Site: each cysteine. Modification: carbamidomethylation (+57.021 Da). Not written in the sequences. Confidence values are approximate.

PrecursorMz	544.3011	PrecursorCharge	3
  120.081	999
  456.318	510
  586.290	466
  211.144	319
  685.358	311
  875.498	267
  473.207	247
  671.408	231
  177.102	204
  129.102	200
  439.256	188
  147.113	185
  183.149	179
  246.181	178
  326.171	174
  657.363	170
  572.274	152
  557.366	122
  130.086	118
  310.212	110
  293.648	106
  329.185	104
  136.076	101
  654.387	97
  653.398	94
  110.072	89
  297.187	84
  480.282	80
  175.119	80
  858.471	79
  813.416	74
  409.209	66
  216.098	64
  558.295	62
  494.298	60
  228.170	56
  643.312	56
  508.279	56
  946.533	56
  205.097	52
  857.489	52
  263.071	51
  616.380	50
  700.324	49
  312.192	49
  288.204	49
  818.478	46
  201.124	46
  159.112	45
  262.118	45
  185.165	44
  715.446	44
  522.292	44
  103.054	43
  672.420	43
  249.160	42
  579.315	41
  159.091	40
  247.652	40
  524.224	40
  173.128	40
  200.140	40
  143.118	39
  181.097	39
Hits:
#1 IPLDM(+15.99)VAGFNTPLVK - secure
PTMs: oxidation on M5 | Formula: C75H123N17O21S | Calculated monoisotopic mass: 1629.8800 Da | Backbone bonds with an ion: 11 of 14 | Protein match: BPI fold-containing family B member 1 (BPIFB1, Q8TDL5) | Protein positions: 112-126 | Residues whose order the peaks leave open: I1-P2, L3-D4, P12-L13
Assigned peaks: 120.08 [imm. F], 129.10 [y1-H2O], 130.09 [y1-NH3], 147.11 [y1], 177.10 [internal GF-CO], 183.15 [a2], 205.10 [internal GF], 211.14 [b2], 216.10 [internal NT], 228.17 [y2-H2O], 246.18 [y2], 262.12 [internal FN], 263.07 [internal DM(+15.99)], 310.21 [internal PLV], 312.19 [internal TPL], 326.17 [internal PLD], 439.26 [b4], 456.32 [y4], 473.21 [internal PLDM(+15.99)], 522.29 [b5-CH4SO], 557.37 [y5], 558.30 [a5], 572.27 [internal PLDM(+15.99)V], 586.29 [b5], 643.31 [internal PLDM(+15.99)VA], 653.40 [y6-H2O], 654.39 [y6-NH3], 657.36 [a6], 671.41 [y6], 685.36 [b6], 813.42 [b8], 818.48 [y7], 857.49 [y8-H2O], 858.47 [y8-NH3], 875.50 [y8], 946.53 [y9]

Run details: The study covers Mycobacterium tuberculosis and Homo sapiens. Sample details: extract: FASP tryptic digest. Digested with trypsin. Measured on Q Exactive (HCD).